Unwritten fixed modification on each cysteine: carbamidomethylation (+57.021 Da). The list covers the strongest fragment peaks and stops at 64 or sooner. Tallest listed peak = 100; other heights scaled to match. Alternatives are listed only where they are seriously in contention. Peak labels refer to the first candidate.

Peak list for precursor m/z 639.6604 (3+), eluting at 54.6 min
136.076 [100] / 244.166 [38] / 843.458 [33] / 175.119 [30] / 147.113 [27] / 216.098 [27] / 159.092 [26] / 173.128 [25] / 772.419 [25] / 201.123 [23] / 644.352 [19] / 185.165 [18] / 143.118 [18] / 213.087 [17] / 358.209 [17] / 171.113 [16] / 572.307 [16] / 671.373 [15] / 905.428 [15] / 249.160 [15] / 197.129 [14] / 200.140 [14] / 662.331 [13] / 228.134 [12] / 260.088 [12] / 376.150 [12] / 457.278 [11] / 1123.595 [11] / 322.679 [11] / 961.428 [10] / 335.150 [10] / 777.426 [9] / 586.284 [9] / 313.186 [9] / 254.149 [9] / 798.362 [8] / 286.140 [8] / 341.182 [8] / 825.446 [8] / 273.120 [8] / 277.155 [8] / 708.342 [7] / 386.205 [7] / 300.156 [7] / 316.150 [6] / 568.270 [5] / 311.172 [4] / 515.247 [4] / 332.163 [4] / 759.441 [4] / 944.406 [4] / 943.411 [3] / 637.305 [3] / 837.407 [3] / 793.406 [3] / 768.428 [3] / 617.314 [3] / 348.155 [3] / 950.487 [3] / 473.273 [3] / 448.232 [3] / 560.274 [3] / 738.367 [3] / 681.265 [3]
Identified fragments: 147.113 [y(1)]; 244.166 [y(2)]; 358.209 [y(3)]; 457.278 [y(4)]; 572.307 [y(5)]; 671.373 [y(6)]; 772.419 [y(7)]; 843.458 [y(8)]; 216.098 [b(2)]; 273.120 [b(3)]; 386.205 [b(4)]; 515.247 [b(5)]; 586.284 [b(6)]; 798.362 [b(8)]; 961.428 [b(9)]; 341.182 [y(3)-NH3]; 825.446 [y(8)-H2O]; 568.270 [b(6)-H2O]; 943.411 [b(9)-H2O]; 944.406 [b(9)-NH3]; 143.118 [internal GI-CO]; 171.113 [internal GI]; 173.128 [internal TV-CO]; 201.123 [internal TV]; 213.087 [internal PD]; 249.160 [internal YL-CO]; 277.155 [internal YL]; 300.156 [internal GIE]; 311.172 [internal VNP]; 316.150 [internal TVD]; 376.150 [internal PDY]; 560.274 [internal PDYLA]; 136.076 [immonium Y]
Possible identities:
1. NTGIEAPDYLATVDVNPK	0.99
Calculated monoisotopic mass: 1915.9527 Da
Error: +3.5 ppm
Explained intensity: 65%
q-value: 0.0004
Measured neutral mass: 1915.959 Da

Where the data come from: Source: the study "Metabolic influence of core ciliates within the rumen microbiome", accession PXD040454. Species of origin: Capra hircus. Conditions of this sample: material: rumen fluid. Protein digestion was performed with trypsin. Acquired on Q Exactive HF.